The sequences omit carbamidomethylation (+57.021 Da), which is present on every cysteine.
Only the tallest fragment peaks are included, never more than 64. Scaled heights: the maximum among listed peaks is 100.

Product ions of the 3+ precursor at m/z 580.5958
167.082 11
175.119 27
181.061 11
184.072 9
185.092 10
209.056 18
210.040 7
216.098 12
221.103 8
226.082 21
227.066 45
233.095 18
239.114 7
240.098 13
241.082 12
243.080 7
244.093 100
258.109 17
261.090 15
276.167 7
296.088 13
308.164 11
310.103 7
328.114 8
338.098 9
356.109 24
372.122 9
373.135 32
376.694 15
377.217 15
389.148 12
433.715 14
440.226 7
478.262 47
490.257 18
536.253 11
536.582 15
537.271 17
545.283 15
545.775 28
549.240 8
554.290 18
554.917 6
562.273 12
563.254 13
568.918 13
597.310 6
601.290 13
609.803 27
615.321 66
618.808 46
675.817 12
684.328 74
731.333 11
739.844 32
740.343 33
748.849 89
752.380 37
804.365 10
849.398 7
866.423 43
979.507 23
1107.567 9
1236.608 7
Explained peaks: 175.119 (y1), 276.167 (y2), 377.217 (y3), 478.262 (y4), 615.321 (y5), 308.164 (y5++), 752.380 (y6), 376.694 (y6++), 866.423 (y7), 433.715 (y7++), 979.507 (y8), 490.257 (y8++), 1107.567 (y9), 554.290 (y9++), 1236.608 (y10), 618.808 (y10++), 684.328 (y11++), 748.849 (y12++), 244.093 (b2), 373.135 (b3), 597.310 (y5-H2O), 849.398 (y7-NH3), 545.283 (y9-H2O++), 545.775 (y9-NH3++), 609.803 (y10-H2O++), 675.817 (y11-NH3++), 739.844 (y12-H2O++), 740.343 (y12-NH3++), 804.365 (y13-NH3++), 226.082 (b2-H2O), 227.066 (b2-NH3), 356.109 (b3-NH3), 216.098 (a2), 221.103 (int. HT-H2O), 233.095 (int. EM-CO), 239.114 (int. HT), 240.098 (int. QE-H2O), 243.080 (int. EM-H2O), 258.109 (int. QE), 261.090 (int. EM), 389.148 (int. QEM)
Sequence: DQEMEQLNHHTTTR (firm)
PTMs: none; Theoretical neutral mass: 1738.7693 Da; Explained intensity: 81%; Bonds covered: 12 of 13; From protein: DNA repair protein RAD50 (RAD50, Q92878); Residues: 522-535; Measured neutral mass: 1738.766 Da; Specificity: one end was not made by the enzyme; Residues the ladder does not order: D1-Q2

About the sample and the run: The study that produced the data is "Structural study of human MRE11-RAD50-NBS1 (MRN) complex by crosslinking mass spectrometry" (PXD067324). Derived from Homo sapiens. The sample: material: purified recombinant MRN complex with ATM and DNA; strain: Expi293F (expression host); treatment: BS3 crosslinking with 80 bp dsDNA, ATP and ATM; extract: in-gel trypsin digest. Cleaved with trypsin. For these measurements the instrument was Orbitrap Exploris 480. Peaks come from MaxQuant's processed lists, in which most multiply charged fragments are given as 1+.